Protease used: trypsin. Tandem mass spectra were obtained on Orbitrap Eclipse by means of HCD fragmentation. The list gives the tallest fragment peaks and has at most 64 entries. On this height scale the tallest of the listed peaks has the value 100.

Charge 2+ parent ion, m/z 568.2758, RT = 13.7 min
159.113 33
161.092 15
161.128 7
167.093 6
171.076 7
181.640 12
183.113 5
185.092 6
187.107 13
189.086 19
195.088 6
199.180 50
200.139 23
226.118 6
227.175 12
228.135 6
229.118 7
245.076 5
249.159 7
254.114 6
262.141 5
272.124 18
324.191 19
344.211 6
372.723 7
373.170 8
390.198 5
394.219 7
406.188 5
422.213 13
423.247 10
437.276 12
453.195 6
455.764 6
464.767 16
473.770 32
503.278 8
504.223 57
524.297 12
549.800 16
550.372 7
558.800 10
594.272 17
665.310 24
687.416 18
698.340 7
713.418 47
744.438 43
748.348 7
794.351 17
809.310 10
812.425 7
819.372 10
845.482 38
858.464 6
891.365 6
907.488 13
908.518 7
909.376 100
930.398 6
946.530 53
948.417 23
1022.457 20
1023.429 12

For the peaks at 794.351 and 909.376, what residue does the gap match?
That is a gap of 115.025, so it matches aspartate (D) (residue mass 115.027).

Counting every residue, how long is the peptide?
Number of residues: 11.

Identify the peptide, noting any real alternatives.
LLDEASTSGDK [0.99]

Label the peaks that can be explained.
ion	m/z
y(2)	262.14
y(4)	406.19
y(6)	594.27
y(7)	665.31
y(8)	794.35
y(9)	909.38
y(10)	1022.46
b(2)	227.18
y(9)-H2O	891.37
b(3)-H2O	324.19
a(2)	199.18
Probable second peptide in the scan: NIGHPIIQDK/2 at m/z 567.81, with b(2) 228.14, y(3) 390.20, b(4) 422.21, y(4) 503.28, y(6) 713.42